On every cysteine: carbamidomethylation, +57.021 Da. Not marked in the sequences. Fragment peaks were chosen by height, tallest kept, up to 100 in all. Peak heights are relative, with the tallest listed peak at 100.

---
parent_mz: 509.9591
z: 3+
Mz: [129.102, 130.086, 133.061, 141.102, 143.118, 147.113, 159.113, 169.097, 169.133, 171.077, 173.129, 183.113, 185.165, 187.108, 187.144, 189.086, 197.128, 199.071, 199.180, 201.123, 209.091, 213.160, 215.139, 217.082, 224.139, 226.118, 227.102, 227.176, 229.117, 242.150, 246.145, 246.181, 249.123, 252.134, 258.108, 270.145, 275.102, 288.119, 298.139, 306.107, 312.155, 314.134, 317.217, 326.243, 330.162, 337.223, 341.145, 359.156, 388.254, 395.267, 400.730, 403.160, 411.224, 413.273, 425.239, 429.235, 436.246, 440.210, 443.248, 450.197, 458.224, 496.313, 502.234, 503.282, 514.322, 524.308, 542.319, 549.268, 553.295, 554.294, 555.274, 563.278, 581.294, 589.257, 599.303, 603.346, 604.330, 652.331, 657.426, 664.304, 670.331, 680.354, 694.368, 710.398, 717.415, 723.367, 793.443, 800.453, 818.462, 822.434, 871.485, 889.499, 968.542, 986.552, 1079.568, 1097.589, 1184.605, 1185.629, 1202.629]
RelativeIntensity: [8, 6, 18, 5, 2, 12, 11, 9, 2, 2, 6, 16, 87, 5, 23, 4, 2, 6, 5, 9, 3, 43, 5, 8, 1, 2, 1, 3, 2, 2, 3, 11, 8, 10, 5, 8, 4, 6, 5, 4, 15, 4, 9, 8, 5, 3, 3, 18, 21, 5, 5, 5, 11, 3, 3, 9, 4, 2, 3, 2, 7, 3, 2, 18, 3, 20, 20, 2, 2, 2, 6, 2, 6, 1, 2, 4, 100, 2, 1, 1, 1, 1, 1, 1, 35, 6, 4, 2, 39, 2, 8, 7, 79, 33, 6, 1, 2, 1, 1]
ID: VILSEPATITN[+0.9840]AAVK
Reliability: 99%
Calculated monoisotopic mass: 1526.8556 Da
Mass error: -0.1 ppm
Explained intensity: 82%
Bond coverage: 13 of 14
From protein: T9SS type B sorting domain-containing protein (Fjoh_4934, A5FA40)
Organism: Flavobacterium johnsoniae
Order not fixed by the main ion series: V1-I2
Annotation:
- y(1), 147.113
- y(2), 246.181
- y(3), 317.217
- y(3)²⁺, 159.113
- y(4), 388.254
- y(5), 503.282
- y(6), 604.330
- y(7), 717.415
- y(8), 818.462
- y(9), 889.499
- y(10), 986.552
- y(12), 1202.629
- b(2), 213.160
- b(3), 326.243
- b(4), 413.273
- b(5), 542.319
- y(1)-H2O, 129.102
- y(1)-NH3, 130.086
- y(8)-H2O, 800.453
- y(8)-H2O²⁺, 400.730
- y(9)-H2O, 871.485
- y(9)-H2O²⁺, 436.246
- y(10)-H2O, 968.542
- y(11)-H2O, 1097.589
- y(12)-H2O, 1184.605
- b(4)-H2O, 395.267
- b(5)-H2O, 524.308
- b(8)-H2O, 793.443
- a(2), 185.165
- a(5), 514.322
- internal-PA-CO, 141.102
- internal-PA, 169.097
- internal-LS-CO, 173.129
- internal-LS-H2O, 183.113
- internal-TI-CO, 187.144
- internal-SE-CO, 189.086
- internal-TI-H2O, 197.128
- internal-SE-H2O, 199.071
- internal-IL-CO, 199.180
- internal-LS, 201.123
- internal-EP-H2O, 209.091
- internal-TI, 215.139
- internal-SE, 217.082
- internal-EP, 227.102
- internal-IL, 227.176
- internal-AAV, 242.150
- internal-PAT-H2O, 252.134
- internal-N[+0.9840]AA, 258.108
- internal-PAT, 270.145
- internal-TN[+0.9840]A, 288.119
- internal-EPA, 298.139
- internal-SEP, 314.134
- internal-TN[+0.9840]AA, 359.156
- internal-ILSE, 443.248
- internal-PATITN[+0.9840], 599.303

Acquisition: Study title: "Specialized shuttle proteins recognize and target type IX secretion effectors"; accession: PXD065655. Sampled organism(s): Flavobacterium johnsoniae. Sample conditions: strain: CJ1827 (streptomycin-resistant derivative of ATCC 17061); material: cell lysate; medium: Casitone Yeast Extract (CYE); extract: anti-GFP co-immunoprecipitation after DSSO cross-linking. The proteins were cleaved with trypsin. Spectra were acquired on Q Exactive Plus. These are deconvoluted peaks, so an ion of higher charge, the precursor included, can appear at its 1+ m/z.